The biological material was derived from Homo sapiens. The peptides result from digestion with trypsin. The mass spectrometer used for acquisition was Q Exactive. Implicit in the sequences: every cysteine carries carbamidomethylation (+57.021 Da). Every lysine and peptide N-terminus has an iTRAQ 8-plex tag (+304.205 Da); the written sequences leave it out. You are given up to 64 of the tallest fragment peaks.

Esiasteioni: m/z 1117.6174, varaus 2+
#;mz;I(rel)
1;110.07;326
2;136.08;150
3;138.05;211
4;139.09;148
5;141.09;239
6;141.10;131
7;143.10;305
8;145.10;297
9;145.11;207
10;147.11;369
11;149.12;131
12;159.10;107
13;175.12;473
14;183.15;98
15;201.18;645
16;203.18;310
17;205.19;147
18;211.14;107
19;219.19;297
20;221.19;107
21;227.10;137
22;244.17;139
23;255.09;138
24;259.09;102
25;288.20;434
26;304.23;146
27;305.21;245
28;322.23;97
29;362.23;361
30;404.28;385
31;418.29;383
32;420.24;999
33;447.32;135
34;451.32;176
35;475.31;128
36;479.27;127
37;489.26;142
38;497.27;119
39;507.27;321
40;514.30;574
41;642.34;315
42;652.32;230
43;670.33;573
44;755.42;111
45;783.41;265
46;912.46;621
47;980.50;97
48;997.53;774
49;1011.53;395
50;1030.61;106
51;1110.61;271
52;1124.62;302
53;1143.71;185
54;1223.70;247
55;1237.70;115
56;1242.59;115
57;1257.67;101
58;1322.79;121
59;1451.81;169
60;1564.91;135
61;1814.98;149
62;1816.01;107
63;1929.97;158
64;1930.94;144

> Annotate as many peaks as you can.
m/z 136.08: immonium Y
m/z 175.12: y(1)
m/z 183.15: internal LP-CO
m/z 211.14: internal LP
m/z 227.10: internal EP
m/z 288.20: y(2)
m/z 420.24: b(1)
m/z 479.27: a(2)
m/z 489.26: b(2)-H2O
m/z 497.27: y(4)-NH3
m/z 507.27: b(2)
m/z 514.30: y(4)
m/z 642.34: a(3)
m/z 652.32: b(3)-H2O
m/z 670.33: b(3)
m/z 783.41: b(4)
m/z 912.46: b(5)
m/z 980.50: y(9)-NH3
m/z 997.53: y(9)
m/z 1011.53: b(6)
m/z 1110.61: y(10)
m/z 1124.62: b(7)
m/z 1223.70: y(11)
m/z 1237.70: b(8)
m/z 1322.79: y(12)
m/z 1451.81: y(13)
m/z 1564.91: y(14)
m/z 1814.98: y(16)

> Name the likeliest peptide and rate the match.
DSYIEVLLPLGSEPELR (confident)